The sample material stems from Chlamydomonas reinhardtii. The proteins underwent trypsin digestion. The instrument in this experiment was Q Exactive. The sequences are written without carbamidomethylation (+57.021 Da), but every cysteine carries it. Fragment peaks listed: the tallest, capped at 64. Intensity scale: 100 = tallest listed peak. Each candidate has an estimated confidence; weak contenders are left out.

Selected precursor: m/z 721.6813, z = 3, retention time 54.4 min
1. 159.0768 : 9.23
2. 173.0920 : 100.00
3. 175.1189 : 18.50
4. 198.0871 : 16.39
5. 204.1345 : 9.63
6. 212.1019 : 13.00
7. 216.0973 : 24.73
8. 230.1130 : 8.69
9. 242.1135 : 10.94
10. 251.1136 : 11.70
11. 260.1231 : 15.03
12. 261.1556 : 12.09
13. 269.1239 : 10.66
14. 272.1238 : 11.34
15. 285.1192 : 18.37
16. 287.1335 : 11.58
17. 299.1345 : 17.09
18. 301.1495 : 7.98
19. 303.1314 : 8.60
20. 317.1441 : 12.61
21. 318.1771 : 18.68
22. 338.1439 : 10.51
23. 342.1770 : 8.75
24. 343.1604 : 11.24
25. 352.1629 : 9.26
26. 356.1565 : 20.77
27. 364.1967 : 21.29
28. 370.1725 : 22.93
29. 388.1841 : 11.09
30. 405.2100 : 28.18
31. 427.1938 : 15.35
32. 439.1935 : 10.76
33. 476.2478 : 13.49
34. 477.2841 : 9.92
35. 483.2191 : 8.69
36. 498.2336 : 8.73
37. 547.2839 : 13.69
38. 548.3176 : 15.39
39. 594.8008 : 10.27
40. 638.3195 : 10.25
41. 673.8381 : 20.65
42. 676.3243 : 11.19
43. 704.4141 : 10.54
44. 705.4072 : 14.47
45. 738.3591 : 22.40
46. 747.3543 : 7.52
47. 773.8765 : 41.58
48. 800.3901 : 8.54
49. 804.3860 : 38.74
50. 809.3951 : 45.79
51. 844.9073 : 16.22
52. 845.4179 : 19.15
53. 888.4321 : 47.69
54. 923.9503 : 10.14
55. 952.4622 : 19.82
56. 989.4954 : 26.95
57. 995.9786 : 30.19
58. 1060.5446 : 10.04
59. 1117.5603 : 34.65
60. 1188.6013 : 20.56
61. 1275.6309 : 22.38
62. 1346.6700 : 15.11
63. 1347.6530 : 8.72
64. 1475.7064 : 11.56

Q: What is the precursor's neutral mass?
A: The value is 2162.022 Da, the product of (m/z − 1.00728) and 3.

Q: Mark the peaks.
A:
204.1345: y2 +GK
261.1556: y3 +G
318.1771: y4 +G
405.2100: y5 +S
476.2478: y6 +A
547.2839: y7 +A
676.3243: y8 +E
747.3543: y9 +A
804.3860: y10 +G
989.4954: y12 +GK
1060.5446: y13 +A
1117.5603: y14 +G
1188.6013: y15 +A
594.8008: y15^2
1275.6309: y16 +S
638.3195: y16^2
1346.6700: y17 +A
673.8381: y17^2
1475.7064: y18 +E
738.3591: y18^2
773.8765: y19^2 +A
809.3951: y20^2 +A
844.9073: y21^2 +A
888.4321: y22^2 +S
923.9503: y23^2 +A
952.4622: y24^2 +G
995.9786: y25^2 +S
173.0920: b2 +TA
260.1231: b3 +S
317.1441: b4 +G
388.1841: b5 +A
301.1495: y4-NH3
230.1130: y6-NH3^2
800.3901: y20-H2O^2
242.1135: b3-H2O
299.1345: b4-H2O
370.1725: b5-H2O
159.0768: int AS
198.0871: int ASG-H2O
216.0973: int ASG
272.1238: int AAE
287.1335: int ASGA
303.1314: int SGAS
343.1604: int AAAE

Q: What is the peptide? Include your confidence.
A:
* TASGASAAAEASAGAGKGAEAASGGGK (prob. 0.99)

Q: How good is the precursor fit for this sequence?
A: The error is +1.0 ppm, given a calculated m/z of 721.6806.

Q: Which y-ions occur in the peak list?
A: y2, y3, y4, y5, y6, y7, y8, y9, y10, y12, y13, y14, y15, y16, y17, y18, y19, y20, y21, y22, y23, y24 and y25.

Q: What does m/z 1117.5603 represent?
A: Ion: y14. m/z: 1117.5603. Corresponds to the last 14 residues (GAGKGAEAASGGGK), charge 1+.